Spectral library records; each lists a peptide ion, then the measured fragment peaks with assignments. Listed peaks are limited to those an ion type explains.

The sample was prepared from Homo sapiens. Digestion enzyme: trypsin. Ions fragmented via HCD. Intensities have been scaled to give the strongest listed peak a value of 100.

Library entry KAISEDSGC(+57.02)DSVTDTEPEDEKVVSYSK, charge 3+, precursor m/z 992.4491
129.102 [32] "y_1-H2O+"
147.113 [9] "y_1+"
199.071 [6] "internal SE-H2O"
199.107 [10] "y_3++"
217.082 [14] "internal SE"
227.102 [5] "internal EP"
231.097 [10] "internal TE"
234.144 [19] "y_2+"
295.212 [8] "b_3-H2O+"
300.119 [16] "internal TDT-H2O"
313.224 [31] "b_3+"
318.129 [12] "internal TDT"
342.129 [12] "internal PED"
397.209 [10] "y_3+"
420.118 [5] "internal DSGC(+57.02)"
471.172 [10] "internal EPED"
484.240 [28] "y_4+"
529.298 [7] "b_5+"
532.223 [9] "b_10++"
575.738 [19] "b_11++"
583.310 [24] "y_5+"
599.267 [15] "internal PEDEK"
640.821 [61] "y_11++"
682.376 [16] "y_6+"
696.339 [9] "y_12-H2O++"
698.336 [13] "internal PEDEKV"
788.381 [11] "b_8+"
810.473 [10] "y_7+"
939.517 [16] "y_8+"
948.411 [13] "b_9+"
1054.540 [9] "y_9+"
1063.431 [21] "b_10+"
1132.462 [22] "b_11-H2O+"
1150.469 [24] "b_11+"
1183.586 [10] "y_10+"
1231.527 [12] "b_12-H2O+"
1249.532 [28] "b_12+"
1280.636 [100] "y_11+"
1350.583 [10] "b_13+"
1391.675 [9] "y_12-H2O+"
1409.684 [11] "y_12+"
1465.609 [16] "b_14+"
1510.731 [10] "y_13+"
1625.738 [8] "y_14+"
1726.804 [11] "y_15+"
1727.806 [12] "y_15+ 13C"
Reliability: 99%

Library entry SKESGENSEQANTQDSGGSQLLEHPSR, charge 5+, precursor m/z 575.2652
110.072 [4] "H immonium"
117.066 [3] "internal SG-CO"
145.061 [6] "internal SG"
169.062 [3] "internal GE-H2O"
175.119 [8] "y_1+"
184.073 [5] "internal NS-H2O"
187.071 [7] "internal GE"
198.087 [5] "internal NT-H2O"
198.124 [4] "b_2-H2O+"
202.083 [5] "internal NS"
216.098 [16] "internal NT"
216.135 [22] "b_2+"
248.634 [6] "y_4++"
262.153 [4] "y_2+"
287.135 [5] "internal ANT"
345.140 [5] "internal SEQ"
359.204 [100] "y_3+"
369.700 [5] "y_6++"
432.207 [6] "b_4+"
465.693 [5] "b_9-H2O++"
471.221 [12] "b_5-H2O+"
481.756 [7] "y_8-NH3++"
496.263 [87] "y_4+"
533.783 [9] "y_9++"
562.296 [24] "y_10++"
590.807 [44] "y_11++"
607.296 [6] "y_5-H2O+"
618.275 [11] "b_6+"
625.305 [57] "y_5+"
634.321 [37] "y_12++"
682.835 [18] "y_13-H2O++"
691.838 [39] "y_13++"
732.319 [17] "b_7+"
738.384 [49] "y_6+"
747.358 [8] "y_14-NH3++"
747.866 [9] "y_14-NH3++ 13C"
851.471 [29] "y_7+"
Reliability: 99%